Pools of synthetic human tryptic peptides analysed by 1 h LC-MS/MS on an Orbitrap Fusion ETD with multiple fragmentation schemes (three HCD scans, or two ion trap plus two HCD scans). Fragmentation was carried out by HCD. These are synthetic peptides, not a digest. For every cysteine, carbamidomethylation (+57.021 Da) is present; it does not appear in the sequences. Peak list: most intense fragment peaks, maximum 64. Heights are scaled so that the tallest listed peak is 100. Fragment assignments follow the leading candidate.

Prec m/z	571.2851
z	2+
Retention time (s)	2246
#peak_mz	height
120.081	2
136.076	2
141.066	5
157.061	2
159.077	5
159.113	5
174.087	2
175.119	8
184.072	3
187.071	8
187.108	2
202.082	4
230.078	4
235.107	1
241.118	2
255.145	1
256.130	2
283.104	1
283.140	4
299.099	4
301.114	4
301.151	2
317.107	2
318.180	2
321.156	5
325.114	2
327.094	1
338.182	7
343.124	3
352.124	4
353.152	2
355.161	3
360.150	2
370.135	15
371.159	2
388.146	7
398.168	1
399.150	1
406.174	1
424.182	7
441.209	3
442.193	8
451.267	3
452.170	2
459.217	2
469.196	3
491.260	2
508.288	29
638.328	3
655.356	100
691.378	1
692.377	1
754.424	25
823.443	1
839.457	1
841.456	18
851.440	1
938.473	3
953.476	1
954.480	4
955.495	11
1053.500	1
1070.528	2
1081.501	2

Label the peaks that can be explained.
mz,ion
655.356,y5
508.288,y4
754.424,y6
841.456,y7
370.135,b4-H2O
955.495,y8
187.071,b2
175.119,y1
338.182,y2
388.146,b4
159.077,a2
159.113,int(SV-CO)
321.156,y2-NH3
301.114,b3
202.082,int(NS)
283.140,int(NSV-H2O)
299.099,int(DNS-H2O)
230.078,int(DN)
938.473,y8-NH3
451.267,y3
638.328,y5-NH3
184.072,int(NS-H2O)
136.076,imm(Y)
301.151,int(NSV)
174.087,int(NS-CO)
187.108,int(SV)
318.180,int(FGL)
360.150,a4
120.081,imm(F)
491.260,y4-NH3
317.107,int(DNS)
1070.528,y9
283.104,b3-H2O
1053.500,y9-NH3
823.443,y7-H2O

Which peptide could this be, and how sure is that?
1. ADNSVFGLYR, 0.99

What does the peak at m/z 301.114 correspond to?
Peak at m/z 301.114, assigned b3: the first 3 residues (ADN), charge 1+.

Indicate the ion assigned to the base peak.
m/z 655.356 represents y5, namely the last 5 residues (FGLYR), charge 1+.